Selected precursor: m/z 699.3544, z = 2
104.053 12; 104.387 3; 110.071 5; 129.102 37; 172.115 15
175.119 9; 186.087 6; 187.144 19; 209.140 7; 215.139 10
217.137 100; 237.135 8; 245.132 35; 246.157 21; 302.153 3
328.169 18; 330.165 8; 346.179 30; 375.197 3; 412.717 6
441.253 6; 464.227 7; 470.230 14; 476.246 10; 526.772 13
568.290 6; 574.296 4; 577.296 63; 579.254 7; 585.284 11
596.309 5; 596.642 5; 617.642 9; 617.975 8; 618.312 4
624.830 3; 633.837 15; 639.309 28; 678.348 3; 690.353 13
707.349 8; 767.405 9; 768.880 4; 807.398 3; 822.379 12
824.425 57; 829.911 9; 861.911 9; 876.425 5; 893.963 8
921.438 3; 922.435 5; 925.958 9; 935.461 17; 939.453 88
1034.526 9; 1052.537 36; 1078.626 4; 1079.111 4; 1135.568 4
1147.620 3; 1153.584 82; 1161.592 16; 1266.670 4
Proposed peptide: MITIDGKYTEAR (confidence 90%)
Modified residues: none
Chemical formula: C60H100N16O20S
Calculated mass: 1396.7021 Da
Error: -5.6 ppm
Matched intensity: 75%
Bonds covered: 11 of 11
Protein: 3'-phosphate/5'-hydroxy nucleic acid ligase (Amuc_0909, B2UQK6)
Species: Akkermansia muciniphila
Stretches of unproven order: none
Fragment ions:
- 217.137: a2
- 939.453: y8
- 1153.584: y10
- 577.296: y10^2
- 824.425: y7
- 1052.537: y9
- 245.132: b2
- 346.179: b3
- 639.309: y5
- 246.157: y2
- 187.144: internal IT-CO
- 328.169: b3-H2O
- 633.837: y11^2
- 470.230: y8^2
- 690.353: precursor-H2O^2
- 526.772: y9^2
- 104.053: imm M
- 215.139: internal IT
- 476.246: y4
- 175.119: y1
- 767.405: y6
- 1034.526: y9-H2O
- 330.165: internal TID
- 412.717: y7^2
- 441.253: b4-H2O
- 568.290: y10-H2O^2
- 922.435: y8-NH3
- 1266.670: y11
- 1135.568: y10-H2O
- 574.296: b5
- 807.398: y7-NH3
- 921.438: y8-H2O
- 375.197: y3
- 624.830: y11-H2O^2

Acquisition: The sample analysed here came from Akkermansia muciniphila ATCC BAA-835. Conditions of this sample: strain: MucT (ATCC BAA-835); material: cells; medium: basal medium; treatment: vehicle control; time: 21 h. Protease for the digest: trypsin. Acquired on Orbitrap Exploris 480 with HCD.